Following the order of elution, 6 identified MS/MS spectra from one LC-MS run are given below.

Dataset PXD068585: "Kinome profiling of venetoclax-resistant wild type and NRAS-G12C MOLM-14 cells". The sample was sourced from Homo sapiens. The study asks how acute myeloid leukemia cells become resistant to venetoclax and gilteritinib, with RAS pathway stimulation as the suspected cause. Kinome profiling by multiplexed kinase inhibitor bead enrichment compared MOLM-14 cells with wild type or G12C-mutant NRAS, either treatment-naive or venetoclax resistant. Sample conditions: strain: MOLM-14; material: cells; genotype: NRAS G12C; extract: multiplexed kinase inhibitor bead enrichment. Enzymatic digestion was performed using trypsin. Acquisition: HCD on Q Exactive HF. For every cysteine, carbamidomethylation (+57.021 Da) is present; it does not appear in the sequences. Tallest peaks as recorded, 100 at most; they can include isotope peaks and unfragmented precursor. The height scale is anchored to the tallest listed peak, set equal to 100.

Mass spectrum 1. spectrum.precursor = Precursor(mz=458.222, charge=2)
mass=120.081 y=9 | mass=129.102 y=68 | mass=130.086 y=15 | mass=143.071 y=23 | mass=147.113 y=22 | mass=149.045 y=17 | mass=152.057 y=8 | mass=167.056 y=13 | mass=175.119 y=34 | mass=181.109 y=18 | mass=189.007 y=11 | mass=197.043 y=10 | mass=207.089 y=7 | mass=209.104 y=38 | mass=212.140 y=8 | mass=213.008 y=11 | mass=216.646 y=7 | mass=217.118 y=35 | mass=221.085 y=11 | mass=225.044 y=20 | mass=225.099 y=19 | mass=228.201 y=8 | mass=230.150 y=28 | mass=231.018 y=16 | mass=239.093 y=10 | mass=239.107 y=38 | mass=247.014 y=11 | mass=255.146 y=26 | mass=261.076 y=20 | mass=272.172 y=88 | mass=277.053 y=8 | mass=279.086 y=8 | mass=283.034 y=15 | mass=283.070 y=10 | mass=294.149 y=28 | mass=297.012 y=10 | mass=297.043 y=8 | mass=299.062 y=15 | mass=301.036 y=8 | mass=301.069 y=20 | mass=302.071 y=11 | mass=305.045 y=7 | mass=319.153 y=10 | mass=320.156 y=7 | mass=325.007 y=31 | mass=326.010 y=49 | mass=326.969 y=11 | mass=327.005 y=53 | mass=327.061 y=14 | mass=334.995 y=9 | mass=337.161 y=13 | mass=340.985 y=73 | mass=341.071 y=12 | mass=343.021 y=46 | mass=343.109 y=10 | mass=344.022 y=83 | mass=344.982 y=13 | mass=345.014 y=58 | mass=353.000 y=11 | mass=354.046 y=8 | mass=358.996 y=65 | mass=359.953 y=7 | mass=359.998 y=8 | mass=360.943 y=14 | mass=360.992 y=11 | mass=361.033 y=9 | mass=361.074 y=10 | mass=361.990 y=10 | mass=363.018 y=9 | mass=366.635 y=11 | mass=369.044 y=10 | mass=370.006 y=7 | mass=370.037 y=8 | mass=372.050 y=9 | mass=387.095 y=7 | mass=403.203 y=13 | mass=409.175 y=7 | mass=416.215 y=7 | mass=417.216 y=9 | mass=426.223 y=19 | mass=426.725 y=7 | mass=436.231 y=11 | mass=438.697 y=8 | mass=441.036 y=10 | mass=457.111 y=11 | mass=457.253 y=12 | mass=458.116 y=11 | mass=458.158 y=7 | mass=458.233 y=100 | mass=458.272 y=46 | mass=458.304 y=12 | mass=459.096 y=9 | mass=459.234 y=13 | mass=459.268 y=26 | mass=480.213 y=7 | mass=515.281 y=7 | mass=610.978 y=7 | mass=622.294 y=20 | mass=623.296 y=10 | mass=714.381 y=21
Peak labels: 147.113 = y1+, 294.149 = y2+, 409.175 = y3+, 480.213 = y4+, 209.104 = b2+, 337.161 = b3+, 436.231 = b4+, 622.294 = b6+, 129.102 = y1-H2O+, 130.086 = y1-NH3+, 230.150 = y2-CH4SO+, 416.215 = y4-CH4SO+, 515.281 = y5-CH4SO+, 714.381 = y7-CH4SO+, 319.153 = b3-H2O+, 181.109 = a2+, 426.223 = precursor-CH4SO++, 426.725 = precursor-CH4SO++ iso1, 623.296 = b6+ iso1
Call: HAQVADM(+15.99)K
Estimated probability: 85%
Also possible: none of these (confidence 15%)
Mods: oxidation on M7; Calculated mass: 914.4280 Da; Intensity explained: 19%; Cleavage: one end was not made by the enzyme

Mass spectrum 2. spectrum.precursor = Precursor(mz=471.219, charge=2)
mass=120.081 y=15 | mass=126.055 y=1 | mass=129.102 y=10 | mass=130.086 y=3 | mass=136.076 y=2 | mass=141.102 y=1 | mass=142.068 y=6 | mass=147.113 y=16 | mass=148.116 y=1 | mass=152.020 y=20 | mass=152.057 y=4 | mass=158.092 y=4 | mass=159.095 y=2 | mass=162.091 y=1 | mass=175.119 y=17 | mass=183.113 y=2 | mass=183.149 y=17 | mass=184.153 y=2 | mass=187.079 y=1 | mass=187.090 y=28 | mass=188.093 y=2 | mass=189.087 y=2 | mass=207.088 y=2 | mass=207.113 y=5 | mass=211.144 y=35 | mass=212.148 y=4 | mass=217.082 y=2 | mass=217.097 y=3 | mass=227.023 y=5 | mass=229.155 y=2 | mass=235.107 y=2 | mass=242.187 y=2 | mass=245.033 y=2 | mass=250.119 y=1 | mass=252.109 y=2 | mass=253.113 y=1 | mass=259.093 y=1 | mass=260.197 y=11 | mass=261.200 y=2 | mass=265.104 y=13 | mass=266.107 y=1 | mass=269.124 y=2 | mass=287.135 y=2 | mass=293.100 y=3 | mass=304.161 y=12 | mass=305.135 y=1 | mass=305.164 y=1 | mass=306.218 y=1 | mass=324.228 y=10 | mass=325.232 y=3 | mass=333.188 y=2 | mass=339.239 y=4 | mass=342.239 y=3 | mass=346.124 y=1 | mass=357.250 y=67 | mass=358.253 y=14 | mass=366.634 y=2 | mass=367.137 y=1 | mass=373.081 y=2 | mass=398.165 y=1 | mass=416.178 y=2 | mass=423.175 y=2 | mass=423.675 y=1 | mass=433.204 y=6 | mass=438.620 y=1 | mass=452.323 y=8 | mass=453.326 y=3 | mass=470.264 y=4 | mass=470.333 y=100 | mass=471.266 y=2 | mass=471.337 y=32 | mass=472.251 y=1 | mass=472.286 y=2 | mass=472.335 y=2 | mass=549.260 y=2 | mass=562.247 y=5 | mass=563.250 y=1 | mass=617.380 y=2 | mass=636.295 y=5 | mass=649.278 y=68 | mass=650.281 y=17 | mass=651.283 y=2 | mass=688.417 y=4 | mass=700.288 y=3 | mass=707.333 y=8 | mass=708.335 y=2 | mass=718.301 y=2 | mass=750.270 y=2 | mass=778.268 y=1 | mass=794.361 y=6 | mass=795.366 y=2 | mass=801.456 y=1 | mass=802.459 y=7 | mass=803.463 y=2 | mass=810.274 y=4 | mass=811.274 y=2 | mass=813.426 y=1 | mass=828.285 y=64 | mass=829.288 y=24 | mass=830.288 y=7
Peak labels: 175.119 = y1+, 333.188 = y3+, 549.260 = y5+, 636.295 = y6+, 707.333 = y7+, 794.361 = y8+, 235.107 = b2+, 158.092 = y1-NH3+, 217.097 = b2-H2O+, 207.113 = a2+, 120.081 = immonium F, 708.335 = y7+ iso1, 795.366 = y8+ iso1
Call: FSASSEGTR
Estimated probability: 90%
Also possible: none
Mods: none; Calculated mass: 940.4250 Da; Intensity explained: 9%; Cleavage: one end was not made by the enzyme

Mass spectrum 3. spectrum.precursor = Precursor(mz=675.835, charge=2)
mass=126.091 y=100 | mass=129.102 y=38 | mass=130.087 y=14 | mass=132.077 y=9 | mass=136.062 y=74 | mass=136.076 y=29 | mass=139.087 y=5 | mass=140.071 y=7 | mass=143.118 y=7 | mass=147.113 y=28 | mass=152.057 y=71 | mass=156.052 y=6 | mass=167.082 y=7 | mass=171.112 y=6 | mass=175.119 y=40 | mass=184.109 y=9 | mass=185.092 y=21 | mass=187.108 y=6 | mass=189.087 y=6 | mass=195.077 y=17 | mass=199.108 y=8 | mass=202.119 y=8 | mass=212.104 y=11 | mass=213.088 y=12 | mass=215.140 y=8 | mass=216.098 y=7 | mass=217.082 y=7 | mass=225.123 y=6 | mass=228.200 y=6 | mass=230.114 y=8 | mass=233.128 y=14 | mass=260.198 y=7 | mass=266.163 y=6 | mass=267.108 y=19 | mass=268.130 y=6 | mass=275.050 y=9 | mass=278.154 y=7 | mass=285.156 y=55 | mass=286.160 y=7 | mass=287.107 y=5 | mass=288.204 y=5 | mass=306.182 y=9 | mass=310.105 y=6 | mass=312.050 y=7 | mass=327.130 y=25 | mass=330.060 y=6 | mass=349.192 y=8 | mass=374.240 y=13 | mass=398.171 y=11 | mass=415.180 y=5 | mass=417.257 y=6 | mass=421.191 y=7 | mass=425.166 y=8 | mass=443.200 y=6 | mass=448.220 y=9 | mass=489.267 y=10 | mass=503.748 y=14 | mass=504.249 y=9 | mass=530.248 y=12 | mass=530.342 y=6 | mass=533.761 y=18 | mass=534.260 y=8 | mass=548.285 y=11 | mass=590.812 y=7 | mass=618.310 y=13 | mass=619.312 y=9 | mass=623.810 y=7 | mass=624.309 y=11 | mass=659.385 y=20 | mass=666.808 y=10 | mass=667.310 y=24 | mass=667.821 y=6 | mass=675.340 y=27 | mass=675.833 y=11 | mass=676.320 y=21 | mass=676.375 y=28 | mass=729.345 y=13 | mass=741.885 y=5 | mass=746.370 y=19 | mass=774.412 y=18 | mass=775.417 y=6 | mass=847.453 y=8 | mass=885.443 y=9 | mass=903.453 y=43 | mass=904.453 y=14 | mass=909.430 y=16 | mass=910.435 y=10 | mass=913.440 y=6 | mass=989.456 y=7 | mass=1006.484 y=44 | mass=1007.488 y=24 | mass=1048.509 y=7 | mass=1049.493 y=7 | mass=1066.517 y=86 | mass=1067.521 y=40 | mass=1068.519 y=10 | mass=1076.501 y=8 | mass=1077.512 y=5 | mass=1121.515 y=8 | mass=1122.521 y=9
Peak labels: 175.119 = y1+, 417.257 = y3+, 530.342 = y4+, 659.385 = y5+, 774.412 = y6+, 903.453 = y7+, 1066.517 = y8+, 533.761 = y8++, 285.156 = b2+, 448.220 = b3+, 885.443 = y7-H2O+, 1048.509 = y8-H2O+, 1049.493 = y8-NH3+, 268.130 = b2-NH3+, 675.833 = precursor++, 136.076 = immonium Y, 286.160 = b2+ iso1, 534.260 = y8++ iso1, 775.417 = y6+ iso1, 904.453 = y7+ iso1, 1067.521 = y8+ iso1, 1068.519 = y8+ iso2
Call: (+42.01)-NKYEDEINKR
Estimated probability: 85%
Also possible: none of these (confidence 15%)
Mods: acetylation on the N-terminus; Calculated mass: 1349.6575 Da; Intensity explained: 29%

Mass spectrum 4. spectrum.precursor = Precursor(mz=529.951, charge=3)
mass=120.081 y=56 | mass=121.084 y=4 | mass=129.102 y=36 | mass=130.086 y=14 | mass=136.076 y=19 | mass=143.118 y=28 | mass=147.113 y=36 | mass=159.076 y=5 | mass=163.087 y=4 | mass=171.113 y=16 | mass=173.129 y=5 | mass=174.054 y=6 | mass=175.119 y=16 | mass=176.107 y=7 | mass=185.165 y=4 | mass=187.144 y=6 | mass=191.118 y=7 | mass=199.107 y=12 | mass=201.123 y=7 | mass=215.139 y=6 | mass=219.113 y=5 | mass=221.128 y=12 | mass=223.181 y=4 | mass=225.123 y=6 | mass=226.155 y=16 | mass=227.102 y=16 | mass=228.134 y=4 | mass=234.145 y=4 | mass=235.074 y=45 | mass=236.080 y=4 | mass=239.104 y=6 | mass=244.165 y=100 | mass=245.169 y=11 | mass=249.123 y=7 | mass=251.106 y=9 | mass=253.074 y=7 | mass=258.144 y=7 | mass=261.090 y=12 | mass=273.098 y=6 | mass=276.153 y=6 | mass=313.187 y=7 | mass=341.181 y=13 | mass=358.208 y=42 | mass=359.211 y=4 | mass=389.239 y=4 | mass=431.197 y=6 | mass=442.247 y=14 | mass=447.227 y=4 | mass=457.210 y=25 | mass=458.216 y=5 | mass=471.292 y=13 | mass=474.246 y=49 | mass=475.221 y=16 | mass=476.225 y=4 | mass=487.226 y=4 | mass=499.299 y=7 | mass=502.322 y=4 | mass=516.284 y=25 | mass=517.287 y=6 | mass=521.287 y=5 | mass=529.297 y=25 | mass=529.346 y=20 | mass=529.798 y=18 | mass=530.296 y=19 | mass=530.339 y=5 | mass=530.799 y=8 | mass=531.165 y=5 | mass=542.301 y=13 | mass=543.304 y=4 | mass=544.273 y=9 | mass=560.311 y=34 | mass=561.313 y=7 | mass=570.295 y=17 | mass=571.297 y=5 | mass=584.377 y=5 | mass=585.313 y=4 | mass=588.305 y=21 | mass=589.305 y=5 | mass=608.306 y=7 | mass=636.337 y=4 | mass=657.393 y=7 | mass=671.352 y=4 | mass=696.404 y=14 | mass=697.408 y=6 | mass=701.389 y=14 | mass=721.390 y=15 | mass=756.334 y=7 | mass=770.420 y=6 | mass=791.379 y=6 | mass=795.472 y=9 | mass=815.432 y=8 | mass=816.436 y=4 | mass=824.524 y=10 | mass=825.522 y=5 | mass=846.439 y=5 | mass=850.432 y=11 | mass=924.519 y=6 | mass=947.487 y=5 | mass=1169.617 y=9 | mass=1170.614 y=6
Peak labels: 147.113 = y1+, 276.153 = y2+, 389.239 = y3+, 502.322 = y4+, 696.404 = y6+, 795.472 = y7+, 924.519 = y8+, 1169.617 = y11+, 585.313 = y11++, 171.113 = b2+, 129.102 = y1-H2O+, 130.086 = y1-NH3+, 258.144 = y2-H2O+, 143.118 = a2+, 120.081 = immonium F, 121.084 = immonium F iso1, 697.408 = y6+ iso1, 1170.614 = y11+ iso1
Call: VAFTGSTEVGHLIQ(+0.98)K
Estimated probability: 99%
Also possible: none
Mods: deamidation on Q14; Calculated mass: 1586.8304 Da; Intensity explained: 21%

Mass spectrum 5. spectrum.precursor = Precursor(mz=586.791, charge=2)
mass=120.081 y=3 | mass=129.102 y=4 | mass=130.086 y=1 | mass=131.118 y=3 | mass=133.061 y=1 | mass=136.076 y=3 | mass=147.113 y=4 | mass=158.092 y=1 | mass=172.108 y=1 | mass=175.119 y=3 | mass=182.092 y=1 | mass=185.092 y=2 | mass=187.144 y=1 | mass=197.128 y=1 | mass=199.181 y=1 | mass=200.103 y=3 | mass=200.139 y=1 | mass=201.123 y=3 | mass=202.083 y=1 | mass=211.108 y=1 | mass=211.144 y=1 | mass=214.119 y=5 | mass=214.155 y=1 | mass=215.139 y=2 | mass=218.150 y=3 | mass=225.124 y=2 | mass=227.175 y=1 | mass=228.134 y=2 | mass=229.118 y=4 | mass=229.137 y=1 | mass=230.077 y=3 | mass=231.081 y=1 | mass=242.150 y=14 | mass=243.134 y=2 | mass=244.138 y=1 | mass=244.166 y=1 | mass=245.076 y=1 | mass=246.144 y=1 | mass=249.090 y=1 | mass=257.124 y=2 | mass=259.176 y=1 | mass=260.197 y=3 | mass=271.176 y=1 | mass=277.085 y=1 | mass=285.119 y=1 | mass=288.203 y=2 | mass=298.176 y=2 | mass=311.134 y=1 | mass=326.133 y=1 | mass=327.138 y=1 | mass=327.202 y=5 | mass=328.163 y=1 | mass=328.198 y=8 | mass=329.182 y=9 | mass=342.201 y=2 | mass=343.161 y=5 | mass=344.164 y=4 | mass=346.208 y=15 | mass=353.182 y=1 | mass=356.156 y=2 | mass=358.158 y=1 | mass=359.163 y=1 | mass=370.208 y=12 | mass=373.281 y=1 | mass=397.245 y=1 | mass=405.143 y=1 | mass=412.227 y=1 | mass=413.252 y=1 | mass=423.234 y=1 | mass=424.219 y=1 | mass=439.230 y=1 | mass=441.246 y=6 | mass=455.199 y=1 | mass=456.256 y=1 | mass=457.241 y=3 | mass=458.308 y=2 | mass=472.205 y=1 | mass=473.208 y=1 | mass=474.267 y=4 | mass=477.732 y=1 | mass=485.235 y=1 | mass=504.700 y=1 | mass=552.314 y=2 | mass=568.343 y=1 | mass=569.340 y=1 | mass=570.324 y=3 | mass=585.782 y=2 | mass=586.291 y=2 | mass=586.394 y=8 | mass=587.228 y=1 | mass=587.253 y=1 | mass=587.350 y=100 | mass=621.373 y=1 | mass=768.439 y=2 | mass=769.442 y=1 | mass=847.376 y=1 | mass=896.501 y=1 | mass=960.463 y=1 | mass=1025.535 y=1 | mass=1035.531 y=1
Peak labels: 175.119 = y1+, 288.203 = y2+, 458.308 = y4+, 621.373 = y5+, 768.439 = y6+, 896.501 = y7+, 1025.535 = y8+, 277.085 = b2+, 405.143 = b3+, 158.092 = y1-NH3+, 271.176 = y2-NH3+, 249.090 = a2+, 120.081 = immonium F, 136.076 = immonium Y, 769.442 = y6+ iso1
Call: M(+15.99)EQFYGIIR
Estimated probability: 90%
Also possible: none
Mods: oxidation on M1; Calculated mass: 1171.5696 Da; Intensity explained: 7%; Cleavage: one end was not made by the enzyme

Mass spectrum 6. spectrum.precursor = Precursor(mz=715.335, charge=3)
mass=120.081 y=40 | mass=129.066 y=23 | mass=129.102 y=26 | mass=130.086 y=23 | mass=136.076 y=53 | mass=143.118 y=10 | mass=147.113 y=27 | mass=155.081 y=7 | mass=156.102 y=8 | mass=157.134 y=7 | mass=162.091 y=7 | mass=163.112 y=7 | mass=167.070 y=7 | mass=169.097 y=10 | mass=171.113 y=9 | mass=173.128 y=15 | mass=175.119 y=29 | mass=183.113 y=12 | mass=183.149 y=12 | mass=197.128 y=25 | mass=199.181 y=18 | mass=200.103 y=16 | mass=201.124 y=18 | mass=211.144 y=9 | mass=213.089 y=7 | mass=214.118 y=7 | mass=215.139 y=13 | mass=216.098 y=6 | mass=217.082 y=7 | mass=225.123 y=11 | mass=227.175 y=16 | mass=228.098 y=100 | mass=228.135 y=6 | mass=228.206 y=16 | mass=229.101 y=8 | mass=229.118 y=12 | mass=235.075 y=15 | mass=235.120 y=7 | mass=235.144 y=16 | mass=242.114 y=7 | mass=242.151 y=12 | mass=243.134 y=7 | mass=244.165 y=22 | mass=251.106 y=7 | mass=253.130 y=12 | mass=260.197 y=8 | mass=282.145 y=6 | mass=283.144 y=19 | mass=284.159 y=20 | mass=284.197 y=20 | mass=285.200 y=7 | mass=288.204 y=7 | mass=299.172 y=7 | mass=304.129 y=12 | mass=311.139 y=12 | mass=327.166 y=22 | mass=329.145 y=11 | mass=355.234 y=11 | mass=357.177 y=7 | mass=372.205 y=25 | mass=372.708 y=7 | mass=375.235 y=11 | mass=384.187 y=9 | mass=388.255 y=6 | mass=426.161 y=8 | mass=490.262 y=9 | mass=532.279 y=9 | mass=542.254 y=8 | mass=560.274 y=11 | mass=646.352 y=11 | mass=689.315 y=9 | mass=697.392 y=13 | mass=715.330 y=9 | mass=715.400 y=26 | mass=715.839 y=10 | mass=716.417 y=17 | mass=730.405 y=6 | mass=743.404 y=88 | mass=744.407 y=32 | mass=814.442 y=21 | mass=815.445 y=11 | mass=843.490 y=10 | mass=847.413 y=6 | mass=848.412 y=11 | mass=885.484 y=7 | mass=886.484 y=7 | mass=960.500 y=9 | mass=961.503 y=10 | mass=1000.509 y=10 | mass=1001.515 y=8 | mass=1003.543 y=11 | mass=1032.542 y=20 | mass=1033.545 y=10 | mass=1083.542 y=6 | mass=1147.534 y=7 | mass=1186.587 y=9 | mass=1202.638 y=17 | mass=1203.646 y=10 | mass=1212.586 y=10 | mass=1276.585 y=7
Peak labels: 175.119 = y1+, 375.235 = y3+, 490.262 = y4+, 646.352 = y6+, 743.404 = y7+, 372.205 = y7++, 814.442 = y8+, 885.484 = y9+, 1000.509 = y10+, 1147.534 = y11+, 1276.585 = y12+, 228.098 = b2+, 327.166 = b3+, 384.187 = b4+, 1083.542 = y11-CH4SO+, 1212.586 = y12-CH4SO+, 200.103 = a2+, 299.172 = a3+, 214.118 = internal-VGG, 329.145 = internal-DVN, 229.101 = b2+ iso1, 372.708 = y7++ iso1, 744.407 = y7+ iso1, 815.445 = y8+ iso1, 886.484 = y9+ iso1, 1001.515 = y10+ iso1
Call: (+42.01)-GQVGGDVNVEM(+15.99)DAAPGVDLSR
Estimated probability: 90%
Also possible: none
Mods: acetylation on the N-terminus and oxidation on M11; Calculated mass: 2142.9852 Da; Intensity explained: 34%